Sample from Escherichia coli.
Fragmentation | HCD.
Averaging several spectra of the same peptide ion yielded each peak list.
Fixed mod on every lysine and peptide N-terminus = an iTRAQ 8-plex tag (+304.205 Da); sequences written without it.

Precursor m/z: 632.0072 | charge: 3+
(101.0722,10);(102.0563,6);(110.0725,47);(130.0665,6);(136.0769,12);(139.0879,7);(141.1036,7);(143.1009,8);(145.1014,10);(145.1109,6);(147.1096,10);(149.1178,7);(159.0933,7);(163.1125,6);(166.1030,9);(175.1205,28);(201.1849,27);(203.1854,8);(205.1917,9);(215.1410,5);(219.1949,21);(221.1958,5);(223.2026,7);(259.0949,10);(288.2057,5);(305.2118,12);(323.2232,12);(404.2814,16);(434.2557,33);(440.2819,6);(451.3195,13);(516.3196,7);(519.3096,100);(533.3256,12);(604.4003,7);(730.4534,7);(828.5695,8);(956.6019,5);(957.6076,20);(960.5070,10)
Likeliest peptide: EVSQSVDDTIELVR [0.90]
Elemental formula: C73[13C]7H136N21[15N]O30 | Monoisotopic mass: 1892.9998 Da | Intensity explained: 23% | From protein: Transcriptional repressor FrmR (frmR, P0AAP3) | Residues: 74-87
Assignments:
  175.1205 y1
  516.3196 y4
  730.4534 y6
  960.5070 y8
  434.2557 b1
  533.3256 b2
  101.0722 imm. Q
  102.0563 imm. E
  305.2118 whole tag